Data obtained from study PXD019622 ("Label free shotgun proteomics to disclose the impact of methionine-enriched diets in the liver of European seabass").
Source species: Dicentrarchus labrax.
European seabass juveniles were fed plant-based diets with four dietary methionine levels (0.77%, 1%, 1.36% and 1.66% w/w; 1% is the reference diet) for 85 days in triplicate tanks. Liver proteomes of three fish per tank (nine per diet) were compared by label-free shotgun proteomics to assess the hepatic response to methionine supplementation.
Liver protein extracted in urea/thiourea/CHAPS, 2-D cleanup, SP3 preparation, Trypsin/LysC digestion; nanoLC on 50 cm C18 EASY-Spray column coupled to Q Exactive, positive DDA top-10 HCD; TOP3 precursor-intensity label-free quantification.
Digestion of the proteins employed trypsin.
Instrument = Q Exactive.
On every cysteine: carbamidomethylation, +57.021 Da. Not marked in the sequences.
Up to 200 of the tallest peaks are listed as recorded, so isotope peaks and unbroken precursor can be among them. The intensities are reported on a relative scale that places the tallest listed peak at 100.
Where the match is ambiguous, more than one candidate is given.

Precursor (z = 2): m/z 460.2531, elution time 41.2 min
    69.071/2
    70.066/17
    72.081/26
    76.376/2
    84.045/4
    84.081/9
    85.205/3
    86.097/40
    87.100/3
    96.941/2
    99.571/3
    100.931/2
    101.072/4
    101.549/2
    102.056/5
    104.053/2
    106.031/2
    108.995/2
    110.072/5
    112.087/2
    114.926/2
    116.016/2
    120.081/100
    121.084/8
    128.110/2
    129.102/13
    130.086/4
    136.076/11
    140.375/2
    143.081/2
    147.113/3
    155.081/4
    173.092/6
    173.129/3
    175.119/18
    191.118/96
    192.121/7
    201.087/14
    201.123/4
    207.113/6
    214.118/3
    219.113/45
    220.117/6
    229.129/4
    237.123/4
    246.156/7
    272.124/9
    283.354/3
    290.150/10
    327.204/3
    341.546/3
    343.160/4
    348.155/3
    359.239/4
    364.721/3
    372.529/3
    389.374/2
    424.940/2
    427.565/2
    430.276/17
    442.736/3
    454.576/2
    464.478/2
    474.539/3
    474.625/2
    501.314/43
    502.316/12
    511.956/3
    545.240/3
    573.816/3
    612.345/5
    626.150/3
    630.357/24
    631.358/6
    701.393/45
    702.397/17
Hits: {"AFAEAAIAR": "confident"}
Mods: none; Formula: C41H66N12O12; Backbone bonds with an ion: 7 of 8; Neutral mass: 918.492 Da
What each peak is: 84.045 (immonium E-H2O), 86.097 (immonium L/I), 87.100 (immonium L/I 13C), 102.056 (immonium E), 112.087 (immonium R-NH3), 120.081 (immonium F), 121.084 (immonium F 13C), 143.081 (int(AA)), 173.092 (int(AE-CO)), 175.119 (y1+), 191.118 (a2+), 192.121 (a2+ 13C), 201.087 (int(AE)), 219.113 (b2+), 220.117 (b2+ 13C), 229.129 (y2-NH3+), 246.156 (y2+), 272.124 (int(AEA)), 290.150 (b3+), 327.204 (int(AAIA)), 343.160 (int(AEAA)), 348.155 (int(FAE)), 359.239 (y3+), 430.276 (y4+), 501.314 (y5+), 502.316 (y5+ 13C), 612.345 (y6-H2O+), 630.357 (y6+), 631.358 (y6+ 13C), 701.393 (y7+), 702.397 (y7+ 13C)